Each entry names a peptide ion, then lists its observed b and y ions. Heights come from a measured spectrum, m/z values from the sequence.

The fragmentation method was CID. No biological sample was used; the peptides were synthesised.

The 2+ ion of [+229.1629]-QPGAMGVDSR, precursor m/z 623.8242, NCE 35
262.151 69 y2
332.658 2 y6^2
358.229 45 b1
377.178 2 y3
445.213 2 y9^2
455.282 2 b2
476.246 1 y4
512.303 3 b3
533.268 4 y5
583.340 9 b4
664.308 2 y6
714.381 5 b5
735.345 3 y7
771.402 3 b6
792.367 2 y8
870.471 7 b7
889.420 67 y9
985.497 100 b8
1072.529 5 b9

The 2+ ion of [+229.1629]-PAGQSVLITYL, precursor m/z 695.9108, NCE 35
295.165 5 y2
396.213 16 y3
509.297 5 y4
583.340 11 b4
622.381 100 y5
769.441 11 b6
882.525 5 b7
995.609 37 b8
1096.656 11 b9

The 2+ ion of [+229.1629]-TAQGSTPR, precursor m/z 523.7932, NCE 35
175.119 22 y1
230.629 8 y4^2
259.140 1 y5^2
272.172 19 y2
323.169 1 y6^2
331.218 30 b1
373.219 5 y3
402.255 34 b2
460.251 13 y4
517.273 25 y5
530.314 15 b3
587.335 22 b4
645.331 28 y6
674.367 38 b5
716.369 54 y7
775.415 100 b6
872.468 15 b7

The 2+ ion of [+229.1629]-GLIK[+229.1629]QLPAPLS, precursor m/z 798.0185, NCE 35
287.192 1 b1
316.187 9 y3
400.276 3 b2
484.277 9 y5
499.842 20 b5^2
513.360 5 b3
556.384 53 b6^2
597.361 2 y6
598.384 1 y9^2
604.910 12 b7^2
640.429 100 b8^2
688.955 5 b9^2
725.419 3 y7
745.497 58 b10^2
870.618 5 b4
998.676 13 b5
1082.677 5 y8
1111.760 42 b6
1195.761 2 y9
1279.850 13 b8

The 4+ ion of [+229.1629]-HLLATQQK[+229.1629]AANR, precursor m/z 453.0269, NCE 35
175.119 11 y1
180.603 1 y3^2
240.660 6 b2^2
289.162 2 y2
297.202 25 b3^2
306.189 2 y6^3
332.721 24 b4^2
348.875 4 y7^3
360.199 10 y3
367.229 29 b1
382.558 18 y8^3
383.245 14 b5^2
394.751 23 y5^2
406.237 9 y9^3
431.236 59 y4
443.932 100 y10^3
447.274 8 b6^2
458.780 19 y6^2
460.291 8 b8^3
480.313 45 b2
481.626 14 y11^3
483.970 4 b9^3
511.303 11 b7^2
522.809 41 y7^2
545.663 17 b11^3
573.333 53 y8^2
593.397 19 b3
608.852 96 y9^2
664.434 12 b4
665.394 13 y10^2
725.451 2 b9^2
765.482 3 b5

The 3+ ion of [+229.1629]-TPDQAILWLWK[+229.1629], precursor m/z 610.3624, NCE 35
338.223 2 y3^2
376.276 76 y1
428.271 25 b2
431.263 13 y4^2
487.805 9 y5^2
543.298 4 b3
544.347 20 y6^2
562.355 100 y2
643.895 2 y8^2
671.356 4 b4
675.439 16 y3
701.408 2 y9^2
742.393 20 b5
855.477 24 b6
861.518 11 y4
968.561 29 b7
974.602 5 y5
1154.641 4 b8
1267.725 2 b9

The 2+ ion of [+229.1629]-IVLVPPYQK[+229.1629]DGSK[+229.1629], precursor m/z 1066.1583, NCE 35
343.254 5 b1
376.276 1 y1
442.323 16 b2
520.329 6 y3
555.407 32 b3
654.475 47 b4
739.424 20 y9^2
788.959 2 y10^2
806.497 3 b10^2
878.524 1 b12^2
895.035 2 y12^2
992.614 2 y5
1283.736 1 y7
1380.789 5 y8
1477.842 100 y9
1576.910 7 y10
1611.987 7 b10
1689.994 3 y11
1789.062 2 y12

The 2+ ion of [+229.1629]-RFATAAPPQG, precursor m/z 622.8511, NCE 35
204.098 2 y2
301.151 18 y3
386.271 2 b1
388.734 3 b5^2
398.203 78 y4
424.253 11 b6^2
469.241 4 y5
472.779 33 b7^2
521.306 13 b8^2
533.340 1 b2
585.335 43 b9^2
604.377 5 b3
705.424 2 b4
776.462 11 b5
847.499 100 b6
944.552 5 b7

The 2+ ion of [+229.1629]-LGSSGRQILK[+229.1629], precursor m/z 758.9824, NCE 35
343.254 17 b1
376.276 100 y1
394.235 3 b6^2
400.276 21 b2
458.264 10 b7^2
472.316 7 y6^2
487.308 21 b3
489.360 34 y2
514.806 24 b8^2
515.832 7 y7^2
559.348 17 y8^2
571.348 28 b9^2
574.340 10 b4
587.859 17 y9^2
602.444 34 y3
631.361 14 b5
730.502 83 y4
787.462 24 b6
886.604 10 y5
915.521 24 b7
943.625 10 y6
1028.605 21 b8
1030.657 14 y7
1117.689 28 y8
1141.689 59 b9
1174.711 48 y9

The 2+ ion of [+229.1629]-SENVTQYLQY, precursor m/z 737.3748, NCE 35
310.140 26 y2
423.224 12 y3
446.245 6 b2
560.288 6 b3
586.287 26 y4
659.356 41 b4
714.346 21 y5
760.404 18 b5
815.393 15 y6
888.462 100 b6
914.462 9 y7
1028.505 6 y8
1051.526 74 b7
1157.547 3 y9
1164.610 88 b8

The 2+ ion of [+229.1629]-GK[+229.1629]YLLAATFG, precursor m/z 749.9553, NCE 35
517.344 31 b5^2
552.863 55 b6^2
588.381 74 b7^2
638.905 100 b8^2
644.450 1 b2
692.398 9 y7
712.439 19 b9^2
807.513 2 b3
920.597 4 b4
1033.681 5 b5
1104.718 5 b6
1175.755 6 b7
1276.803 2 b8

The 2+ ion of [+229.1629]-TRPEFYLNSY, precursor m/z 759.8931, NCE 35
269.113 4 y2
331.218 2 b1
383.156 2 y3
430.745 6 b5^2
487.319 7 b2
496.240 1 y4
512.277 14 b6^2
568.819 10 b7^2
584.372 5 b3
625.840 86 b8^2
659.304 2 y5
669.356 100 b9^2
713.414 12 b4
806.372 1 y6
860.483 7 b5
1023.546 10 b6
1032.467 5 y8
1136.630 18 b7
1188.568 1 y9
1250.673 9 b8
1337.705 1 b9